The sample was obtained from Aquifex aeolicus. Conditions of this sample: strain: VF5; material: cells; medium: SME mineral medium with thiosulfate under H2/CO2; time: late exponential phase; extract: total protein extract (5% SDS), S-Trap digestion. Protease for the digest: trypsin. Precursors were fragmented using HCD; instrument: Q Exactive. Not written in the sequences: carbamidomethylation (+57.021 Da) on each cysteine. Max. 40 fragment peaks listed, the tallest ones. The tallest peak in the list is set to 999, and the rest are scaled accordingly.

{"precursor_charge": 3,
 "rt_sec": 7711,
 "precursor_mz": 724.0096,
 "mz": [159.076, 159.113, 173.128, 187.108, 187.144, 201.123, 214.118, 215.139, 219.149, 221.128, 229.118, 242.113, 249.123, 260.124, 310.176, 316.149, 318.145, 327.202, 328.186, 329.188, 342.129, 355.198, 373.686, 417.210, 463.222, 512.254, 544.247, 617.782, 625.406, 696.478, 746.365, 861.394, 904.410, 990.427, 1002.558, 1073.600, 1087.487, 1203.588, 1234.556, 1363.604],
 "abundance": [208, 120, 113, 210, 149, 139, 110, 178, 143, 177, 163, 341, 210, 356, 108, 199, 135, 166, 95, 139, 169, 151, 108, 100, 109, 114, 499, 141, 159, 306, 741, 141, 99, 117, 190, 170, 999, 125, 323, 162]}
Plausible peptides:
* TGTITFSVEFPEDPHMAYK, probability 0.99
Modified residues: none | Chemical formula: C99H144N22O31S | Precursor mass error: -0.9 ppm | Intensity explained: 76% | Taxon: Aquifex aeolicus | Measured neutral mass: 2169.007 Da | Residues whose order the peaks leave open: T1-G2, I4-V8, P14-H15, M16-A17, Y18-K19
Marked peaks: 310.18: y(2); 512.25: y(4); 746.37: y(6); 373.69: y(6)^2; 861.39: y(7); 990.43: y(8); 1087.49: y(9); 544.25: y(9)^2; 1234.56: y(10); 617.78: y(10)^2; 1363.60: y(11); 159.08: b(2); 260.12: b(3); 242.11: b(3)-H2O; 355.20: b(4)-H2O; 159.11: internal SV-CO; 187.11: internal SV; 187.14: internal TI-CO; 201.12: internal VE-CO; 215.14: internal TI; 221.13: internal TF-CO; 229.12: internal VE; 249.12: internal TF; 316.15: internal SVE; 342.13: internal PED; 463.22: internal FSVE